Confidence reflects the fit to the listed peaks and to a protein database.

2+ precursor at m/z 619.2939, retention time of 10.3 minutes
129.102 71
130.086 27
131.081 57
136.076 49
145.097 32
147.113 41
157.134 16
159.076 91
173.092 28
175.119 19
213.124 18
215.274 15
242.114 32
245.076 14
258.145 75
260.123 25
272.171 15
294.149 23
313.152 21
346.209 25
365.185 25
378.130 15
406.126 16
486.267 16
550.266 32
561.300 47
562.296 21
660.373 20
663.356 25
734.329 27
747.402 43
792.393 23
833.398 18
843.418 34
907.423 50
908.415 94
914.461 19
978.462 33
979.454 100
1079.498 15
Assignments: {"y1": 147.113, "y2": 294.149, "y3": 365.185, "y5": 550.266, "y6": 663.356, "y7": 792.393, "y8": 907.423, "y9": 978.462, "y10": 1079.498, "b2": 159.076, "b3": 260.123, "y1-H2O": 129.102, "y1-NH3": 130.086, "y5-CH4SO": 486.267, "y8-CH4SO": 843.418, "y9-CH4SO": 914.461, "b3-H2O": 242.114, "b4-H2O": 313.152, "a2": 131.081}
Leading candidate: SATADEINAAM(+15.99)K
Conf.: probable
Close rivals: none
Modifications: oxidation on M11
Formula: C49H84N14O21S
Mass error: +6.2 ppm
Explained intensity: 48%
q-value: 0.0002
Measured neutral mass: 1236.573 Da
Residues the ladder does not order: S1-A2, N8-A9

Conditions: The digestion used trypsin. Measured on Q Exactive HF (HCD).